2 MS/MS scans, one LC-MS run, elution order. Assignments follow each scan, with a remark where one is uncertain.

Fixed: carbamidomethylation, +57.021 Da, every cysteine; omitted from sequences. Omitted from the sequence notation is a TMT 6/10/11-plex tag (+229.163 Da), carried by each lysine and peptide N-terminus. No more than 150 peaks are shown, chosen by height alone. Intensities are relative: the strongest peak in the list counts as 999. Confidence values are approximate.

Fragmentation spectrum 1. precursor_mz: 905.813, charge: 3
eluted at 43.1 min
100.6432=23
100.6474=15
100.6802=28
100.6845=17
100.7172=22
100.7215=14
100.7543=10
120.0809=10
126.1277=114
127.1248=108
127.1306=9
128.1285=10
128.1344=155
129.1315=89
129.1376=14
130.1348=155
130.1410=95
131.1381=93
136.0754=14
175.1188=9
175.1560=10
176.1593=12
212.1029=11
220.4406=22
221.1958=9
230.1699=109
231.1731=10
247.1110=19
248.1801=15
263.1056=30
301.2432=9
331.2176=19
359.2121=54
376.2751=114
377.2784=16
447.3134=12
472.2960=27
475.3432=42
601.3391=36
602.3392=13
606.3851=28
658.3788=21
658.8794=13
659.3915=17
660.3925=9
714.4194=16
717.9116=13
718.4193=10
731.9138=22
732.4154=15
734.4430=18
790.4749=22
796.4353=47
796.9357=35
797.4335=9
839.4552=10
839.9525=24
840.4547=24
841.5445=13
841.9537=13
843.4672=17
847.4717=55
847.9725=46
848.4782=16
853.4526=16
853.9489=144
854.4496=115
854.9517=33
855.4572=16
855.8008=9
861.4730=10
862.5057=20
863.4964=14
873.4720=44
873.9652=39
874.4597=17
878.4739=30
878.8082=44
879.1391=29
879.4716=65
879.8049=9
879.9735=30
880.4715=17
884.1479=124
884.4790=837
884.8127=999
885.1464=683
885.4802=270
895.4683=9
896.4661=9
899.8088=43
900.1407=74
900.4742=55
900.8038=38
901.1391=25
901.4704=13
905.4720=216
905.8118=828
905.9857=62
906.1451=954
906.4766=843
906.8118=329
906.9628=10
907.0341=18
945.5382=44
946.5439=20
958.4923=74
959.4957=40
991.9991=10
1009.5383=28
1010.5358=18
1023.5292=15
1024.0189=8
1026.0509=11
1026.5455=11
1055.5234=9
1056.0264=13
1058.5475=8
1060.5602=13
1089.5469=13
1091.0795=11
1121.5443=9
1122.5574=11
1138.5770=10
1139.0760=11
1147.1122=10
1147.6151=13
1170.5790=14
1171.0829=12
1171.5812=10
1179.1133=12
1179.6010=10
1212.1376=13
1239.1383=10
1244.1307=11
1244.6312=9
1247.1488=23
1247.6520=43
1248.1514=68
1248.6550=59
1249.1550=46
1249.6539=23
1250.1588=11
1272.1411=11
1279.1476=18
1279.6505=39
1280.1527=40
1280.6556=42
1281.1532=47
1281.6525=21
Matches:
1) EIELEDKFEN[+0.9840]M[+15.9949]GAQMVK [almost certain]
Modified residues: deamidation on N10 and oxidation on M11 | Chemical formula: C110[13C]12H198N23[15N]3O38S2 | Neutral mass: 2714.417 Da | Residues the ladder does not order: G12-A13
What each peak is:
120.0809  imm F
126.1277  reporter
127.1248  reporter
127.1306  reporter
128.1285  reporter
128.1344  reporter
129.1315  reporter
129.1376  reporter
130.1348  reporter
130.1410  reporter
131.1381  reporter
230.1699  tag ion
231.1731  tag ion 13C
331.2176  a(1)
359.2121  b(1)
376.2751  y(1)
377.2784  y(1) 13C
472.2960  b(2)
475.3432  y(2)
601.3391  b(3)
602.3392  b(3) 13C
606.3851  y(3)
658.3788  b(7) 2+
658.8794  b(7) 2+ 13C
714.4194  b(4)
731.9138  b(8) 2+
732.4154  b(8) 2+ 13C
734.4430  y(4)
796.4353  b(9) 2+
796.9357  b(9) 2+ 13C
797.4335  b(9) 2+ 13C2
843.4672  b(5)
847.4717  y(11)-CH4SO 2+
847.9725  y(11)-CH4SO 2+ 13C
848.4782  y(11)-CH4SO 2+ 13C2
853.9489  b(10) 2+
854.4496  b(10) 2+ 13C
854.9517  b(10) 2+ 13C2
855.4572  b(10) 2+ 13C3
862.5057  y(6)
879.4716  y(11) 2+
879.9735  y(11) 2+ 13C
880.4715  y(11) 2+ 13C2
884.4790  precursor-CH4SO 3+
884.8127  precursor-CH4SO 3+ 13C
885.1464  precursor-CH4SO 3+ 13C2
885.4802  precursor-CH4SO 3+ 13C3
899.8088  precursor-H2O 3+
900.1407  precursor-H2O 3+ 13C
900.4742  precursor-H2O 3+ 13C2
900.8038  precursor-H2O 3+ 13C3
905.8118  precursor 3+
906.1451  precursor 3+ 13C
906.4766  precursor 3+ 13C2
906.8118  precursor 3+ 13C3
945.5382  y(7)-CH4SO
946.5439  y(7)-CH4SO 13C
958.4923  b(6)
959.4957  b(6) 13C
1009.5383  y(7)
1010.5358  y(7) 13C
1055.5234  b(14) 2+
1056.0264  b(14) 2+ 13C
1060.5602  y(8)-CH4SO
1122.5574  y(15) 2+
1147.1122  y(16)-CH4SO 2+
1147.6151  y(16)-CH4SO 2+ 13C
1170.5790  b(16) 2+
1171.0829  b(16) 2+ 13C
1171.5812  b(16) 2+ 13C2
1179.1133  y(16) 2+

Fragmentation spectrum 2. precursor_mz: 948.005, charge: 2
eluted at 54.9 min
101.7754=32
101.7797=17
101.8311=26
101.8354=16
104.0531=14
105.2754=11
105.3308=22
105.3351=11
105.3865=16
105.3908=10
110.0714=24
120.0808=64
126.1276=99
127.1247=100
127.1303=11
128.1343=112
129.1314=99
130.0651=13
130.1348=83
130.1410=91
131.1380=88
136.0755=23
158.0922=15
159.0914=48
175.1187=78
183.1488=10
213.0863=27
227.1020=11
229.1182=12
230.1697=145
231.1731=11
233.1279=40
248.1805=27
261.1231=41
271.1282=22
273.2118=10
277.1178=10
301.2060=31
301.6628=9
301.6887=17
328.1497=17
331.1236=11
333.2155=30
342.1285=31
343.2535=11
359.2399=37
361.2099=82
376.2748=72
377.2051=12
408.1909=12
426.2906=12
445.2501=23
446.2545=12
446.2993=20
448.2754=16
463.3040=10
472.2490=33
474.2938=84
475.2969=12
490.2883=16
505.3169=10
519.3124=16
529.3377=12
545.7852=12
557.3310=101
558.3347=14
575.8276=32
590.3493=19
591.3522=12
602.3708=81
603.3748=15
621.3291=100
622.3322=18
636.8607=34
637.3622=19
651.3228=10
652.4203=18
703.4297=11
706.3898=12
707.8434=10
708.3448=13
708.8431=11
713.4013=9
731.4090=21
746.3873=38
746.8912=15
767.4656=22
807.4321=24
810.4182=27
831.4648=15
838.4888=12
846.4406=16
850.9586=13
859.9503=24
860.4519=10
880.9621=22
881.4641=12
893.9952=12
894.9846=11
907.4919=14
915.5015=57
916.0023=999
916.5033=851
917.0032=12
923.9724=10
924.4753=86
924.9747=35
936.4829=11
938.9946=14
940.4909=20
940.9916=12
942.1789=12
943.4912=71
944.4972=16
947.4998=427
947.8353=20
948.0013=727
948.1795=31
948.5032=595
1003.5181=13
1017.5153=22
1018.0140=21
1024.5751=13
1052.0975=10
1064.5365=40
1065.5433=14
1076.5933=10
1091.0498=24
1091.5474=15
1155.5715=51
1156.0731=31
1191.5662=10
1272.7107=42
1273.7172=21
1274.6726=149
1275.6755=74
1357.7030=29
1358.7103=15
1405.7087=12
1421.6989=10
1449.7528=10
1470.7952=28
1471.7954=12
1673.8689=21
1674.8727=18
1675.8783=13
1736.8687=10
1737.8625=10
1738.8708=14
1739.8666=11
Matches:
1) M[+15.9949]LMPIGAETFAEALR [about even]
2) MLM[+15.9949]PIGAETFAEALR [about even]
The fragments leave the site open.
Neutral mass: 1893.995 Da
What each peak is for the first candidate:
104.0531  imm M
120.0808  imm F
126.1276  reporter
127.1247  reporter
127.1303  reporter
128.1343  reporter
129.1314  reporter
130.1348  reporter
130.1410  reporter
131.1380  reporter
158.0922  y(1)-NH3
175.1187  y(1)
230.1697  tag ion
231.1731  tag ion 13C
359.2399  y(3)
377.2051  b(1)
426.2906  b(2)-CH4SO
490.2883  b(2)
557.3310  b(3)-CH4SO
558.3347  b(3)-CH4SO 13C
621.3291  b(3)
622.3322  b(3) 13C
706.3898  y(6)
767.4656  b(5)-CH4SO
807.4321  y(7)
831.4648  b(5)
916.0023  precursor-CH4SO 2+
916.5033  precursor-CH4SO 2+ 13C
917.0032  precursor-CH4SO 2+ 13C2
936.4829  y(8)
938.9946  precursor-H2O 2+
948.0013  precursor 2+
948.5032  precursor 2+ 13C
1024.5751  b(8)-CH4SO
1064.5365  y(10)
1065.5433  y(10) 13C
1274.6726  y(12)
1275.6755  y(12) 13C
1405.7087  y(13)

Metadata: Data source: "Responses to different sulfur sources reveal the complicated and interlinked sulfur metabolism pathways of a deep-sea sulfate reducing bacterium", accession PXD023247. The specimen is from Oceanidesulfovibrio marinus. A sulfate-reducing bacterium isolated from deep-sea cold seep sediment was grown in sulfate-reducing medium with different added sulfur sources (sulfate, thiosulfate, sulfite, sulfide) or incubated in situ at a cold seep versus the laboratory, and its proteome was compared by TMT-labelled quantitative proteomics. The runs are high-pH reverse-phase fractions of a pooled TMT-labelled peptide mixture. Sample details: run type: fraction series; strain: CS1; material: cells. Proteolysis was carried out with trypsin. The fragmentation method was HCD, and the measurements were made on Q Exactive Plus.